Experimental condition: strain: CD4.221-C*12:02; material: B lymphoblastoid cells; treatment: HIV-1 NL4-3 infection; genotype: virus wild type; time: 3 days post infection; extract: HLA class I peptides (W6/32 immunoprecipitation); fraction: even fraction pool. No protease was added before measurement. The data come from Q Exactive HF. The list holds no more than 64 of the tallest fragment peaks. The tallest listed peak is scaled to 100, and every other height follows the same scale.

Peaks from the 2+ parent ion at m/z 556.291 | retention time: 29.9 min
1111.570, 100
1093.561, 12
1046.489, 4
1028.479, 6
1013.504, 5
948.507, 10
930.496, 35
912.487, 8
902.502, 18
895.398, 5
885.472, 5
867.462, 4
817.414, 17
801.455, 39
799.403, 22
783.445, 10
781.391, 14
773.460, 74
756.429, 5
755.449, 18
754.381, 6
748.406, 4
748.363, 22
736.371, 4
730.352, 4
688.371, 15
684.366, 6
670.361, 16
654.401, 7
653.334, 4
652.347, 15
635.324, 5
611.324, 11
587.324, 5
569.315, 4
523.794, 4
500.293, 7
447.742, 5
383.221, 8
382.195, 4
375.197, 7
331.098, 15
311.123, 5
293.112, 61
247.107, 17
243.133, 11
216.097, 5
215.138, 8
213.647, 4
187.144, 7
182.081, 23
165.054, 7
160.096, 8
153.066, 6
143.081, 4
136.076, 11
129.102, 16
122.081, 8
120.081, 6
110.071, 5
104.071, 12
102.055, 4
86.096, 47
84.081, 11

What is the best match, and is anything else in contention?
RTKNSTIEY
Est. probability: 99%

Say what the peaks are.
- immonium K-NH3, 84.081
- immonium L/I, 86.096
- immonium E, 102.055
- immonium Y, 136.076
- y1, 182.081
- y2-H2O, 293.112
- y2, 311.123
- b4, 500.293
- b5-H2O, 569.315
- b5, 587.324
- b6-H2O, 670.361
- b6, 688.371
- a7, 773.460
- b7-H2O, 783.445
- b7, 801.455
- a8, 902.502
- b8-H2O, 912.487
- b8, 930.496
- precursor, 1111.570

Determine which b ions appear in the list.
b4, b5, b6, b7 and b8.

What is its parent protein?
T-lymphocyte activation antigen CD86 (CD86, P42081, Homo sapiens), residues 174 to 182.